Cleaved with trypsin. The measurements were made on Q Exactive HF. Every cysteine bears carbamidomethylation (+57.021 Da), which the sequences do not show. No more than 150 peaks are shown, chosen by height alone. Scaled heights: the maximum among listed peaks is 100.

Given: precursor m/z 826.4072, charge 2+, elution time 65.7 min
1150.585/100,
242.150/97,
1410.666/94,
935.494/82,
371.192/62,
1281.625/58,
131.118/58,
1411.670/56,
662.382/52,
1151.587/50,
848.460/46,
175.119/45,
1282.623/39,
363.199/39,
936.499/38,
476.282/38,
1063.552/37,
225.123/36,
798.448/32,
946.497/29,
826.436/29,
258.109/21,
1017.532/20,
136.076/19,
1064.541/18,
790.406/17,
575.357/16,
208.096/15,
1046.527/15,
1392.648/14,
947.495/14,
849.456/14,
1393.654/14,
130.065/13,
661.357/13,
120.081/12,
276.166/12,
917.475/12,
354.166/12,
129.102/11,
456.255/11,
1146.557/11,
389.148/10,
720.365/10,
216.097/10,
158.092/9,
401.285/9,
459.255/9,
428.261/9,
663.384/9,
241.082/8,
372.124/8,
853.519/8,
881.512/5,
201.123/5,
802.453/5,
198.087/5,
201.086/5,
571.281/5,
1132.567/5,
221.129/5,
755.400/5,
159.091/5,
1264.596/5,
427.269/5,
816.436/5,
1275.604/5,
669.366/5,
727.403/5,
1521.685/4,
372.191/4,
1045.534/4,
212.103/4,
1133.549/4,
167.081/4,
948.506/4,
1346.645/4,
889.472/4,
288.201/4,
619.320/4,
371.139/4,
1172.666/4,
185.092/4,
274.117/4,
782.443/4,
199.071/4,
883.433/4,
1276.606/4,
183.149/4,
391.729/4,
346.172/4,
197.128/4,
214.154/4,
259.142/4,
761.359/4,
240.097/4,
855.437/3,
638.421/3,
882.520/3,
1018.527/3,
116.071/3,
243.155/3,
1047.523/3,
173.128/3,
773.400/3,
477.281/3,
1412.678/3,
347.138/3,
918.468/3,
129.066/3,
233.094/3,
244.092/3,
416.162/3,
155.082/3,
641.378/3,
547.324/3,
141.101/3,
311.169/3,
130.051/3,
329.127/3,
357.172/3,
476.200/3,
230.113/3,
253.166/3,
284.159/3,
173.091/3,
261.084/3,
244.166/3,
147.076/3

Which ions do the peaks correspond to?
{"175.119": "y1 +R", "276.166": "y2 +T", "363.199": "y3 +S", "476.282": "y4 +L", "848.460": "y7 +W(+15.99)AV", "935.494": "y8 +S", "1063.552": "y9 +Q", "1150.585": "y10 +S", "1281.625": "y11 +M", "1410.666": "y12 +E", "242.150": "b2 +LQ", "371.192": "b3 +E", "158.092": "y1-NH3", "259.142": "y2-NH3", "346.172": "y3-NH3", "459.255": "y4-NH3", "917.475": "y8-H2O", "1045.534": "y9-H2O", "1046.527": "y9-NH3", "1132.567": "y10-H2O", "1133.549": "y10-NH3", "1264.596": "y11-NH3", "1392.648": "y12-H2O", "761.359": "y13-NH3++", "225.123": "b2-NH3", "354.166": "b3-NH3", "214.154": "a2", "173.128": "LS-CO internal", "198.087": "SQ-H2O internal", "201.123": "LS internal", "216.097": "SQ internal", "230.113": "QE-CO internal", "240.097": "QE-H2O internal", "258.109": "QE internal", "274.117": "W(+15.99)A internal", "329.127": "MSQ-H2O internal", "347.138": "MSQ internal", "371.139": "QEM-H2O internal", "389.148": "QEM internal", "159.091": "immonium W", "243.155": "b2 M+1", "372.191": "b3 M+1", "477.281": "y4 M+1", "849.456": "y7 M+1", "936.499": "y8 M+1", "1047.523": "y9-NH3 M+1", "1151.587": "y10 M+1", "1282.623": "y11 M+1", "1393.654": "y12-H2O M+1", "1411.670": "y12 M+1", "1412.678": "y12 M+2"}

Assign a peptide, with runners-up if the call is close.
LQEMSQSW(+15.99)AVLSTR
P(correct): 0.99
Lower-ranked matches: n/a

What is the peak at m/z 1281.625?
That's y11 at m/z 1281.625, in other words the last 11 residues (MSQSWAVLSTR), charge 1+.

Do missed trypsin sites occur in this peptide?
No missed sites.

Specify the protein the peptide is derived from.
Clp R domain-containing protein (SAMN04488557_2132, A0A1I7NGT6, Hyphomicrobium facile), residues 313 to 326.

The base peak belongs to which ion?
m/z 1150.585 represents y10, namely the last 10 residues (SQSWAVLSTR), charge 1+.